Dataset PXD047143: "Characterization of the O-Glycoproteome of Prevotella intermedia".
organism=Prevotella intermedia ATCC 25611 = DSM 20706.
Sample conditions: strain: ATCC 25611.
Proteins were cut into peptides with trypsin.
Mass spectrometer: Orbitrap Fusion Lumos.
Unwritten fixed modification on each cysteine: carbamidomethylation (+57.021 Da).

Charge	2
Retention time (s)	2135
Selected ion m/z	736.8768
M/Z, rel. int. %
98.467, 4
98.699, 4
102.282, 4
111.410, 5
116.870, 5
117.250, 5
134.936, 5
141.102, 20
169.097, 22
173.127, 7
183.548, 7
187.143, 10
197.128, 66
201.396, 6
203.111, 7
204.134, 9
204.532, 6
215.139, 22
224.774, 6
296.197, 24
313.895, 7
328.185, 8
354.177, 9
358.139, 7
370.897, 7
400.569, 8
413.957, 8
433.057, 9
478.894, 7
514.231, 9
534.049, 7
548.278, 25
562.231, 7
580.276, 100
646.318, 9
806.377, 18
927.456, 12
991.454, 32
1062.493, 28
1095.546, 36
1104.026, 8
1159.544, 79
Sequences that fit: {"ITVPAGQYIM(diox)YGK": "probable, 85%", "another sequence or form": "unlikely, 15%"}
Elemental formula: C67H105N15O20S
Theoretical neutral mass: 1471.7381 Da
Precursor mass error: +0.6 ppm
Intensity explained: 64%
Bond coverage: 6 of 12
Residues whose order the peaks leave open: I1-T2, G6-Q7, Y8-Y11, G12-K13
Interpreted peaks: 141.102 = PA-CO internal, 169.097 = PA internal, 187.143 = a2, 197.128 = b2-H2O, 204.134 = y2, 215.139 = b2, 296.197 = b3-H2O, 354.177 = PAGQ internal, 580.276 = y10++, 806.377 = y6, 991.454 = y8, 1062.493 = y9, 1159.544 = y10